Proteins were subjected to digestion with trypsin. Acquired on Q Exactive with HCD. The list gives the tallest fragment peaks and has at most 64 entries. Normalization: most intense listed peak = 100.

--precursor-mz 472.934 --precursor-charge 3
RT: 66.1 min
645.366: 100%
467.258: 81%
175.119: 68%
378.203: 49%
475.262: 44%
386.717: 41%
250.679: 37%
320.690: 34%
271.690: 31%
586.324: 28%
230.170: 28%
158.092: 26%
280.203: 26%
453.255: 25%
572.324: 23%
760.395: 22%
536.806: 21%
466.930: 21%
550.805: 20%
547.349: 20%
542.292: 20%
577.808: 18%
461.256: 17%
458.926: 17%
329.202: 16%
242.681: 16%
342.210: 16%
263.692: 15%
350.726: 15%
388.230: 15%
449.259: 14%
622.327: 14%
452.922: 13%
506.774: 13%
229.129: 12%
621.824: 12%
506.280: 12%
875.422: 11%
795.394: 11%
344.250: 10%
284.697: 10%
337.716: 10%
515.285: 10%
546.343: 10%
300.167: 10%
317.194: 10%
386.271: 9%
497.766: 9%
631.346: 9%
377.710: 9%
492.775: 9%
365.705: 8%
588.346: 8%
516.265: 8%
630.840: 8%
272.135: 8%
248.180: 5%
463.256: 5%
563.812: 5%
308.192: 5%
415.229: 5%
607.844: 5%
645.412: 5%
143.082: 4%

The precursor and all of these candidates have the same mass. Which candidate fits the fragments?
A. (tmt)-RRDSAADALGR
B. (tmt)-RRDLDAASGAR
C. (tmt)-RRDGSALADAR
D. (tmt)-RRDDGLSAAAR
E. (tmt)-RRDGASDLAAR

Answer: D
A count of matched b and y ions gives 7 for A, 8 for B, 8 for C, 17 for D and 10 for E.

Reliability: 0.99
Identified fragments: y1 (175.12), y3 (317.19), y4 (388.23), y5 (475.26), y6 (588.35), y7 (645.37), y8 (760.40), y9 (875.42), y10++ (516.27), b1 (386.27), b2++ (271.69), b3++ (329.20), b4++ (386.72), b5++ (415.23), b7++ (515.29), b8++ (550.81), b9++ (586.32), y1-NH3 (158.09), y2-NH3 (229.13), y3-NH3 (300.17), b3-NH3++ (320.69), b4-H2O++ (377.71), b4-NH3++ (378.20), b6-NH3++ (463.26), b7-H2O++ (506.28), b7-NH3++ (506.77), b8-NH3++ (542.29), b9-NH3++ (577.81), prec-H2O+++ (466.93), prec-NH3+++ (467.26), AA internal (143.08), RD internal (272.14), whole tag (230.17)